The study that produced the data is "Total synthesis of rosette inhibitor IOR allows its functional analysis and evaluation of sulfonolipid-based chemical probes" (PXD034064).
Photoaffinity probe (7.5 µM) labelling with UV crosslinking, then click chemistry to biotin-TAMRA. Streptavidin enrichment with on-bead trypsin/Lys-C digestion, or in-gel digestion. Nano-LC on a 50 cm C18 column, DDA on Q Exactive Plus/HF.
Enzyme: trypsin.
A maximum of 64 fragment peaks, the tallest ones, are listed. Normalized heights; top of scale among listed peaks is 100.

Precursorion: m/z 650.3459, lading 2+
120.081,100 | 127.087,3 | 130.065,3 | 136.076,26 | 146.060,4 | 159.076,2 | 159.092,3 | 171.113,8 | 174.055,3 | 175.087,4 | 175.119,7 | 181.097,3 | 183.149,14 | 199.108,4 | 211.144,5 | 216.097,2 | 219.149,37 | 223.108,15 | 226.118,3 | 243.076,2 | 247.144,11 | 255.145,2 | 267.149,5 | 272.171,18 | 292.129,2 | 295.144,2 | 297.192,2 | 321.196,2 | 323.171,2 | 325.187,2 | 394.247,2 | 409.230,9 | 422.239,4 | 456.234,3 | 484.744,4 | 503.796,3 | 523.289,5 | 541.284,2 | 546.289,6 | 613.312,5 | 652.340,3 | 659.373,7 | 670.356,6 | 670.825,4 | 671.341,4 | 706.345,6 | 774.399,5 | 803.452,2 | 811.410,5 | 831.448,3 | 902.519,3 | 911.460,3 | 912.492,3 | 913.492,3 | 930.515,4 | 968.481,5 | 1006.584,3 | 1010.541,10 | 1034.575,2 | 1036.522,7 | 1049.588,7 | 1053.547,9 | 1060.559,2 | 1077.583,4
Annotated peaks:
| m/z | ion |
|---|---|
| 223.108 | y2 |
| 811.410 | y7 |
| 1053.547 | y9 |
| 247.144 | b2 |
| 930.515 | b8 |
| 1077.583 | b9 |
| 1036.522 | y9-NH3 |
| 913.492 | b8-NH3 |
| 1060.559 | b9-NH3 |
| 219.149 | a2 |
| 902.519 | a8 |
| 1049.588 | a9 |
| 171.113 | int. VA |
| 267.149 | int. FF-CO |
| 295.144 | int. FF |
| 120.081 | imm(F) |
Putative IDs:
  FVAK[Carbamyl]RPSTFFG | 0.40
  anything else | 0.60